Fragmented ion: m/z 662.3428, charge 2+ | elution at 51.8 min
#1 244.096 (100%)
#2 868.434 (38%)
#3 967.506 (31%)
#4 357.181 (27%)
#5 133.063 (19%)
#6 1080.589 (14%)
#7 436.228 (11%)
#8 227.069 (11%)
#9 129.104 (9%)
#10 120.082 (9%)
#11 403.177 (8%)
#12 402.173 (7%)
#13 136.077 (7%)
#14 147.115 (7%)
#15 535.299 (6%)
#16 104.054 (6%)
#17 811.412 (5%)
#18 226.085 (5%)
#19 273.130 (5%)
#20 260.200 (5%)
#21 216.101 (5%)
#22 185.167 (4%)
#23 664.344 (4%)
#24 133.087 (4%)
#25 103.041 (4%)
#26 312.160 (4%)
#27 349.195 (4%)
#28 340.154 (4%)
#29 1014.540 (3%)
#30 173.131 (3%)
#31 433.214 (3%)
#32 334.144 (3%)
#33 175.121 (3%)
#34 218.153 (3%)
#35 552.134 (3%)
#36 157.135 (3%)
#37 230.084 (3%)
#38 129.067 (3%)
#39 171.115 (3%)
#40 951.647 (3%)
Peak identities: 147.115: y1 +K; 218.153: y2 +A; 349.195: y3 +M; 436.228: y4 +S; 535.299: y5 +V; 664.344: y6 +E; 811.412: y7 +F; 868.434: y8 +G; 967.506: y9 +V; 1080.589: y10 +I; 244.096: b2 +DQ; 357.181: b3 +I; 129.104: y1-H2O; 226.085: b2-H2O; 227.069: b2-NH3; 340.154: b3-NH3; 216.101: a2; 334.144: int. GFE; 433.214: int. VGFE; 104.054: Imm-M; 120.082: Imm-F
Proposed peptide: DQIVGFEVSMAK (prob. 0.99)
Chemical formula: C58H94N14O19S | Calculated monoisotopic mass: 1322.6540 Da | Error: +12.8 ppm | Share of listed intensity explained: 77% | Bond coverage: 10 of 11 | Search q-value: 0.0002 | Residues whose order the peaks leave open: D1-Q2

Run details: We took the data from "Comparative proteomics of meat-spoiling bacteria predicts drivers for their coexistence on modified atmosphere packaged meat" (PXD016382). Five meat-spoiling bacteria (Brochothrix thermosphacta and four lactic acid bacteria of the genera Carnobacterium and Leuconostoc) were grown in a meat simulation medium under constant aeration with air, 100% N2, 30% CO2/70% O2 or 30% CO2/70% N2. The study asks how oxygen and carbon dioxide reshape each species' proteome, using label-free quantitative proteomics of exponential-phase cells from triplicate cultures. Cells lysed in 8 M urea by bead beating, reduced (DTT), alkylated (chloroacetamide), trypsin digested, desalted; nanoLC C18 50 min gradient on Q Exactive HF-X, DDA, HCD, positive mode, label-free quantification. Experimental condition: material: bacterial cells; medium: meat simulation medium; time: exponential growth phase. The peptides come from proteins digested with trypsin. MS instrument: Q Exactive HF-X | fragmentation: HCD.